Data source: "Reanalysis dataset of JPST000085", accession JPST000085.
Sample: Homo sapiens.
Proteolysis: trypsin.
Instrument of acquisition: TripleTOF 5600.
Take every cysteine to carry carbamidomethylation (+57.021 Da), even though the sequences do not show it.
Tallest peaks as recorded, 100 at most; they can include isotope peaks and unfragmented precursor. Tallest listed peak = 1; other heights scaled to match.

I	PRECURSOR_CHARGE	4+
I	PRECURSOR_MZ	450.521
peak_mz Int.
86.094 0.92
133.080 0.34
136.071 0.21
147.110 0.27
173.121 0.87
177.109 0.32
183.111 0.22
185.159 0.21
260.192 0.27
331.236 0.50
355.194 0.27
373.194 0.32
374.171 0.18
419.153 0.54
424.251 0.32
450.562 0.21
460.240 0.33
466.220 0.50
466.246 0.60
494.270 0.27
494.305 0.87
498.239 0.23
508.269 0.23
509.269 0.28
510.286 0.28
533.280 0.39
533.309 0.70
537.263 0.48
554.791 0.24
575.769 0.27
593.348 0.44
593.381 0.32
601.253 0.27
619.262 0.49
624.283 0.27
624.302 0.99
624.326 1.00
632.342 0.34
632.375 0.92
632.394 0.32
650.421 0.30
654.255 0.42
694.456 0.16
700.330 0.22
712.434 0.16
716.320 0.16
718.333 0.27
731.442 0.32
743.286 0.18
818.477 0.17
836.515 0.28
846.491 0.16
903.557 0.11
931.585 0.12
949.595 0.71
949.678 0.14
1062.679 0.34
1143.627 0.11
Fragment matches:
86.094 immonium L/I
624.302 y5
836.515 b8
931.585 b9-H2O
949.595 b9
1062.679 b10
Best hit: VLSLPKPTIILSAYQR
Match probability: 90%
Modified residues: none; Elemental formula: C84H143N21O22; Explained intensity: 16%; Bond coverage: 4 of 15; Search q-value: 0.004; Protein: Nuclear pore complex protein Nup88 (NUP88, Q99567); Organism: Homo sapiens; Observed mass: 1798.055 Da; Stretches of unproven order: V1-T8, S12-R16